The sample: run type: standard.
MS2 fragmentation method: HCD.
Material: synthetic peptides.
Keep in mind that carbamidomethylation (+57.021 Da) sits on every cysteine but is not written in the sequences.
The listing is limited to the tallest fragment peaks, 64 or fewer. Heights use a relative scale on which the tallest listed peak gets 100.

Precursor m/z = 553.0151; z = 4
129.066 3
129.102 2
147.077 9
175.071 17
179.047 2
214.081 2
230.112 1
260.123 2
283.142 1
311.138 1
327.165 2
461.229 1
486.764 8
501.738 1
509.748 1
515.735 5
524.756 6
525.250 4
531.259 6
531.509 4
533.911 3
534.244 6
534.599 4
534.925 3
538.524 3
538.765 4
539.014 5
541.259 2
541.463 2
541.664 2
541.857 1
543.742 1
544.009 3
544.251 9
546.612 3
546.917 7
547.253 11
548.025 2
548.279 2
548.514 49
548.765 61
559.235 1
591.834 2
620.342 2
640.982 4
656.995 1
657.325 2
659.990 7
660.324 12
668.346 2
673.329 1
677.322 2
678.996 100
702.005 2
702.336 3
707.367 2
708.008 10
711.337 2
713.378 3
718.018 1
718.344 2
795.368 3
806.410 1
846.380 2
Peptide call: SSGGGDHWGEGPLPQGVSSRGGK
Posterior probability: 0.90
Precursor mass error: +0.2 ppm
Order taken from the database: G5-H7, G9-E10, P12-L13, P14-K23
Fragment ions:
y1-H2O+: 129.102
a2+: 147.077
b2+: 175.071
b3-H2O+: 214.081
int(PQG): 283.142
y10++: 486.764
y22++++: 531.259
y22++++ isotope: 531.509
precursor-H2O++++: 548.514
precursor-H2O++++ isotope: 548.765
y12++: 591.834
y13++: 620.342
y19+++: 640.982
y20+++: 659.990
y20+++ isotope: 660.324
y21+++: 678.996
y22+++: 708.008
y15++: 713.378
y16++: 806.410